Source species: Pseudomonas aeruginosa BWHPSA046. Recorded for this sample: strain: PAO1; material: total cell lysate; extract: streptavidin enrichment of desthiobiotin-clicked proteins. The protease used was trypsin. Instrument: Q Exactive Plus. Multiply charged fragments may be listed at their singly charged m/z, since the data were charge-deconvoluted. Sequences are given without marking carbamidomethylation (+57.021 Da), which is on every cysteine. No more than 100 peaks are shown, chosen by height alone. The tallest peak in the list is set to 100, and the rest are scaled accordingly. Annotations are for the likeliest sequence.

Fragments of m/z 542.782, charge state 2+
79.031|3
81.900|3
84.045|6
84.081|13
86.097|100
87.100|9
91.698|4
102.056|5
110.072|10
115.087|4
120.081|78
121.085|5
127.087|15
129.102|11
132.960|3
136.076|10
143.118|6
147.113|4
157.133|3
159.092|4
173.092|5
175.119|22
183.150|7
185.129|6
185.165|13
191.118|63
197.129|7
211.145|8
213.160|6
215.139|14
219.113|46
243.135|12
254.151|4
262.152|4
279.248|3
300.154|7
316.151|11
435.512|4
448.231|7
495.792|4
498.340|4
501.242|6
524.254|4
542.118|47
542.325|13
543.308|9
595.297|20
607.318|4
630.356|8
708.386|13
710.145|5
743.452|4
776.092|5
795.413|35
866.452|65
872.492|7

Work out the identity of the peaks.
175.119 is y1 | 262.152 is y2 | 448.231 is y3 | 595.297 is y4 | 708.386 is y5 | 795.413 is y6 | 866.452 is y7 | 219.113 is b2 | 191.118 is a2 | 86.097 is L/I immonium | 120.081 is F immonium | 159.092 is W immonium | 87.100 is L/I immonium M+1 | 121.085 is F immonium M+1

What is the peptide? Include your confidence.
AFASLFWSR
Est. probability: 0.99